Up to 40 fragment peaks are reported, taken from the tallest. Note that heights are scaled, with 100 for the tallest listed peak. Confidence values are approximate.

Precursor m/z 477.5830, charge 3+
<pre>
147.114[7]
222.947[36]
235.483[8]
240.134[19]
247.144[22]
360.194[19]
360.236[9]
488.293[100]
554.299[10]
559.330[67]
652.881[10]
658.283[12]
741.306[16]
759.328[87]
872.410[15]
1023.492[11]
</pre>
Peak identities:
y1	147.114
y3	360.236
y5	488.293
y6	559.330
b6	658.283
b7	759.328
b8	872.410
Shortlist:
1) C(pyrocam)RAMVGTIAGAGRK (outside chance)
Neutral mass: 1429.727 Da

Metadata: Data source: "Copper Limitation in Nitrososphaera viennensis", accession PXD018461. Organism: Nitrososphaera viennensis EN76. Experimental condition: strain: EN76; material: cells; treatment: copper limitation (TETA chelator); time: 13 days; extract: TRIzol protein extract. The enzyme used for digestion was trypsin. MS/MS acquired on Q Exactive Plus. Charge deconvolution was applied to those fragments whose charge was readable.